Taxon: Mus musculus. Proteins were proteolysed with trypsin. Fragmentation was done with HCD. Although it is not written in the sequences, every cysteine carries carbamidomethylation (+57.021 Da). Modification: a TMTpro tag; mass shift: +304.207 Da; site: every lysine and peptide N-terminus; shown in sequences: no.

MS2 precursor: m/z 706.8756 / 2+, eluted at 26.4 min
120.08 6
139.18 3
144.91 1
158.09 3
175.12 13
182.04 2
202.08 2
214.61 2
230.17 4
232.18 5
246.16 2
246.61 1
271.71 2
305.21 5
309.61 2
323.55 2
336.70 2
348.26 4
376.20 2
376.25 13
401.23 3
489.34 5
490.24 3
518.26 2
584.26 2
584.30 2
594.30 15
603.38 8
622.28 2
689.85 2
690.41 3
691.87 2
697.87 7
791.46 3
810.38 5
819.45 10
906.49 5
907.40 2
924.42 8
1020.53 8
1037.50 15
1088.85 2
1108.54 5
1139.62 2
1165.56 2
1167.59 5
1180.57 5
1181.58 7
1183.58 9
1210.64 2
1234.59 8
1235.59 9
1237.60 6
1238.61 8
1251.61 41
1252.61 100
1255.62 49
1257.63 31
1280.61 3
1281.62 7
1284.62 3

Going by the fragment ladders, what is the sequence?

The precursor's neutral mass is 1411.737 Da, given m/z 706.8756 and charge 2+.

y-ion series, C-terminus onward, starting at 19.018 (water plus a proton):
y1 175.12: +156.10 = R
y2 246.16: +71.04 = A
y ion 594.30: +348.14 = unidentified residues
y ion 810.38: +216.08 = maybe D + T, or E + S; order not shown
y ion 924.42: +114.04 = N
y ion 1037.50: +113.08 = L/I
From: last y ion; to: whole peptide (MH+); difference: 375.24 = A with the terminal +304.21

b series, read from the N-terminus, beginning at a proton (1.007):
b1 376.25: +375.24 = A with the terminal +304.21
b2 489.34: +113.09 = L/I
b3 603.38: +114.04 = N
b4 690.41: +87.03 = S
b5 819.45: +129.04 = E
b6 906.49: +87.04 = S
b7 1020.53: +114.04 = N
b8 1167.59: +147.06 = F
The gap from the last b ion to the whole peptide (MH+, less water) is 227.14, which corresponds to maybe A + R, or L/I + N, or Q + V; order not shown

The matching sequence is ALNSESNFAR, which has a calculated mass of 1411.738 Da. The ladders do not distinguish L from I.

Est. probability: 0.99
Assigned peaks: 175.12 is y1+ | 246.16 is y2+ | 594.30 is y5+ | 810.38 is y7+ | 924.42 is y8+ | 1037.50 is y9+ | 376.25 is b1+ | 489.34 is b2+ | 603.38 is b3+ | 690.41 is b4+ | 819.45 is b5+ | 906.49 is b6+ | 1020.53 is b7+ | 1167.59 is b8+ | 158.09 is y1-NH3+ | 376.20 is y3-NH3+ | 490.24 is y4-NH3+ | 907.40 is y8-NH3+ | 348.26 is a1+ | 791.46 is a5+ | 697.87 is precursor-H2O++ | 120.08 is immonium F | 305.21 is cleaved tag